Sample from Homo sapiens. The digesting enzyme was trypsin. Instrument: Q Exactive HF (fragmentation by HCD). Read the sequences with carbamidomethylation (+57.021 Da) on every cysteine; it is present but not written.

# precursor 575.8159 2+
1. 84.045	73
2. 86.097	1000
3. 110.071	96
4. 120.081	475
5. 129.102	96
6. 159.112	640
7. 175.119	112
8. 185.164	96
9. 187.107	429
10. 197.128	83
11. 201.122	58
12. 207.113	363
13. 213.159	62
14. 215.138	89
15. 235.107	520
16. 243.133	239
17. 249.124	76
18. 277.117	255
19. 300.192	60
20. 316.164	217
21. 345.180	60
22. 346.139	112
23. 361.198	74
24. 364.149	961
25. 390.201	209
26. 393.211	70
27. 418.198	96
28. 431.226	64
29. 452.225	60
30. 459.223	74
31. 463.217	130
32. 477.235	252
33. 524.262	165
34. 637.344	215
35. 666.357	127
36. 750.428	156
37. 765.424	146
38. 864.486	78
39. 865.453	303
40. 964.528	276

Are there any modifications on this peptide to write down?
No modification to report.

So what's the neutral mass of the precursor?
In daltons, 1149.617, from (m/z − 1.00728) × 2.

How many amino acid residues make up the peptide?
The peptide has 9 residues.

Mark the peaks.
86.097 -> imm. L/I, 159.112 -> a_2, 175.119 -> y_1, 187.107 -> b_2, 361.198 -> y_2, 524.262 -> y_3, 637.344 -> y_4, 750.428 -> y_5, 865.453 -> y_6, 964.528 -> y_7

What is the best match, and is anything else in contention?
SVVDLLYWR, high

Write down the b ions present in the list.
b2.

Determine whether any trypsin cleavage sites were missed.
No missed cleavages.

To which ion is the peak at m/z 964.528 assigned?
The peak at m/z 964.528 is assigned to y_7, which represents the last 7 residues (VDLLYWR), charge 1+.

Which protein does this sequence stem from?
Reticulon-4 (RTN4, Q9NQC3), residues 1004 to 1012.